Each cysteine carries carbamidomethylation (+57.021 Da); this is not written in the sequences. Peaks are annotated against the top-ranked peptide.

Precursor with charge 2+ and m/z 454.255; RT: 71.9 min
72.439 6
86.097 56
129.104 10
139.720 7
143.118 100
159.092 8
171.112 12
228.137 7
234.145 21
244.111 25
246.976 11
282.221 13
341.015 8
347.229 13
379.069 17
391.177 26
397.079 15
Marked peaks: 234.145 -> y2, 347.229 -> y3, 171.112 -> b2, 228.137 -> b3, 129.104 -> y1-H2O, 143.118 -> a2, 391.177 -> internal GWF, 86.097 -> imm. L/I, 159.092 -> imm. W
Leading candidate: GLGWFISK
Conf.: near certain
Competing matches: -
Modified residues: none
Monoisotopic mass: 906.4963 Da
Share of listed intensity explained: 71%
Bond coverage: 4 of 7
Organism: Streptococcus pneumoniae
Observed mass: 906.495 Da

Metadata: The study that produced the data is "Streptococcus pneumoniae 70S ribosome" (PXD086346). The biological material was derived from Streptococcus pneumoniae TIGR4. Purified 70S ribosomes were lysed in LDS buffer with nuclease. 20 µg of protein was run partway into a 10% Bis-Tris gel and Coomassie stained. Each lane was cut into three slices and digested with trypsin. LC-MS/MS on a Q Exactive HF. Sample conditions: strain: TIGR4; material: purified 70S ribosome; extract: in-gel trypsin digest, three gel slices. The proteins had been digested by trypsin. The instrument in this experiment was Q Exactive HF.